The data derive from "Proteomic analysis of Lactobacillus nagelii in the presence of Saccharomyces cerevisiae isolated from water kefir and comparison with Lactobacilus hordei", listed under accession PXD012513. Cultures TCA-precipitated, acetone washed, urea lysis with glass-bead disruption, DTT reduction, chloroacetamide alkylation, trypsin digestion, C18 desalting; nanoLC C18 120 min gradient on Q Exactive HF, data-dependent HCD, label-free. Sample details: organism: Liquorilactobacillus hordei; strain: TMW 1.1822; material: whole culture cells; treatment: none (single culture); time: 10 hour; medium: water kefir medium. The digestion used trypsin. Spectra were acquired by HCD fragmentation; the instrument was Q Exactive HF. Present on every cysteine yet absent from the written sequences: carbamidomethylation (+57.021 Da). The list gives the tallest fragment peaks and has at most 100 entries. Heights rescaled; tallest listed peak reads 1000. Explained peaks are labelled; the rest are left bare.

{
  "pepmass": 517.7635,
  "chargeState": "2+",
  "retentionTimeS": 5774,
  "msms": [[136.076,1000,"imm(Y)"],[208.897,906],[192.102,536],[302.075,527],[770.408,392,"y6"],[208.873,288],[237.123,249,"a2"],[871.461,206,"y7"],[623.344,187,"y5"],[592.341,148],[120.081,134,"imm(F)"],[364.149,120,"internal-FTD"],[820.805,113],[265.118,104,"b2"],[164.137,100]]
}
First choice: YTFTDFLK (90%)
Calculated mass: 1033.5120 Da
Matched intensity: 48%
Cleavages seen: 3 of 7
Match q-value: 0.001
From protein: Peptidase M13 (BSQ49_11725, A0A3Q8CTP1)
Order taken from the database: T4-K8